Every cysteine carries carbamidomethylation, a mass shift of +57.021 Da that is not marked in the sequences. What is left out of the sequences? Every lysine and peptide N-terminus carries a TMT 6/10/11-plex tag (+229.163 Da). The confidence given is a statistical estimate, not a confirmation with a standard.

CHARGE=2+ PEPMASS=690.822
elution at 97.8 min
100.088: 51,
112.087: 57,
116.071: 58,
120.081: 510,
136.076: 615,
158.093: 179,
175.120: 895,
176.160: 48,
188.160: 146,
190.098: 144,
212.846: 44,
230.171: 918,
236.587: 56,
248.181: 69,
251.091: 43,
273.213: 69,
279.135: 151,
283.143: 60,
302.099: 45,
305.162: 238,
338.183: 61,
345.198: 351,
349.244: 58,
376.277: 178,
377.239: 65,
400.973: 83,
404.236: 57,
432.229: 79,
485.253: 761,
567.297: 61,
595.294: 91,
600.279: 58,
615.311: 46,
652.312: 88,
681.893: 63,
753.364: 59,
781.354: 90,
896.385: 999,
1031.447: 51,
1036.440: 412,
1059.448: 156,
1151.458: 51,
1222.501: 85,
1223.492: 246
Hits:
- DSYGEDYFR	confident
Modified residues: only the fixed ones; Formula: C59[13C]4H86N13[15N]O21; Monoisotopic mass: 1379.6196 Da; Matched intensity: 78%
Explained peaks:
immonium R-NH3: 112.09
immonium F: 120.08
immonium Y: 136.08
y1-NH3: 158.09
y1: 175.12
cleaved tag: 230.17
int. GED: 302.10
y2-NH3: 305.16
b1: 345.20
a2: 404.24
b2: 432.23
y3: 485.25
a3: 567.30
b3: 595.29
y4: 600.28
b4: 652.31
a5: 753.36
b5: 781.35
b6: 896.39
y8: 1036.44
b7: 1059.45

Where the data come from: For digestion, trypsin was used. Data were collected on Q Exactive HF.